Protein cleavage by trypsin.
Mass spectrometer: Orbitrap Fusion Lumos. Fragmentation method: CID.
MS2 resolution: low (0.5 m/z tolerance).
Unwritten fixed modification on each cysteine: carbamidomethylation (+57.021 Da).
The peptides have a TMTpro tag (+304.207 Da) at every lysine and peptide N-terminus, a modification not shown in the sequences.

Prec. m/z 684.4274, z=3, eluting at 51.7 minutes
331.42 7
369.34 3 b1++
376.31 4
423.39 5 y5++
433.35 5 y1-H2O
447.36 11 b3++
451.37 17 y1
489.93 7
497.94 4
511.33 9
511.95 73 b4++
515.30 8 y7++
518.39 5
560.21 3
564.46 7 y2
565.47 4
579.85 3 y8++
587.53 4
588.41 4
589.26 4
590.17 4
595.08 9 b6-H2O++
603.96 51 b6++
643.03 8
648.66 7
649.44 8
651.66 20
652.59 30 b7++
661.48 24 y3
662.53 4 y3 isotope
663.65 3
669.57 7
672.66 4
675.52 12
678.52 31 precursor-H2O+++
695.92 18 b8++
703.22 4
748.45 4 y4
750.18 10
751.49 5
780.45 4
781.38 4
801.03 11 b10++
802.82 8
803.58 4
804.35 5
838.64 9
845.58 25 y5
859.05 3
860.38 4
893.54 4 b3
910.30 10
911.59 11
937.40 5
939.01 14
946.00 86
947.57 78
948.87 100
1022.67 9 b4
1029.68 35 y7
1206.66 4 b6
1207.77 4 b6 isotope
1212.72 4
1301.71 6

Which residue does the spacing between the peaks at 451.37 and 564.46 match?
The observed gap, 113.09, agrees with the residue mass of leucine or isoleucine (L/I), 113.08.

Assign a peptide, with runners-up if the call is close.
KGVEPSPSPIK
Probability: 0.99
Also possible: -

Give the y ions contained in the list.
y1, y2, y3, y4, y5, y7 and y8.

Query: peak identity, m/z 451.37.
The m/z 451.37 peak is y1, meaning the last residue (K), charge 1+.

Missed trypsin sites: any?
Missed sites: 1, after K1.